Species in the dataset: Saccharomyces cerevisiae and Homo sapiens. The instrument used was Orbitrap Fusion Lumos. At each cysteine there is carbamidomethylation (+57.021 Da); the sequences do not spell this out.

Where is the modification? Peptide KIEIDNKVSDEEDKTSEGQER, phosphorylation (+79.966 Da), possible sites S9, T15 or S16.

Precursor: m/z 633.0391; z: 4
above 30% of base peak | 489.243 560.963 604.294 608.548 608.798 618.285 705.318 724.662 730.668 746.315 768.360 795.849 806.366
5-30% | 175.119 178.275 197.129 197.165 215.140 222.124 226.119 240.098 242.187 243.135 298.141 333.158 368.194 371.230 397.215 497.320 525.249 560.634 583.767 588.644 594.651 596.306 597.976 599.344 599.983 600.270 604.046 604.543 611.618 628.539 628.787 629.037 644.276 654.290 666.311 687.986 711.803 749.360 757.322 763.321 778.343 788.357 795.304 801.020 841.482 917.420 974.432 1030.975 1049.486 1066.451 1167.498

Localization to S9 is in line with y9++ at 525.249, y11++ at 654.290 and y7 at 806.366; localization to T15 is not. For y9++ at 525.249, y6 at 705.318 and y7 at 806.366, S9 gives a match and placement on S16 gives none. The residue carrying it is S9: KIEIDNKVS(+79.97)DEEDKTSEGQER.

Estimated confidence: confident
Peak assignments:
mz,ion
175.12,y1
489.24,y4
618.29,y5
705.32,y6
806.37,y7
1049.49,y9
525.25,y9++
654.29,y11++
711.80,y12++
795.30,y13++
644.28,y16+++
763.32,y19+++
801.02,y20+++
242.19,b2
371.23,b3
599.34,b5
841.48,b7
600.27,y5-H2O
788.36,y7-H2O
746.32,y13-H3PO4++
795.85,y14-H3PO4++
974.43,y17-H3PO4++
1030.98,y18-H3PO4++
749.36,b13-H3PO4++
608.55,parent-H3PO4++++
628.54,parent-H2O++++
628.79,parent-NH3++++
215.14,internal IE-CO
243.14,internal IE
608.80,parent-H3PO4++++ M+1
629.04,parent-NH3++++ M+1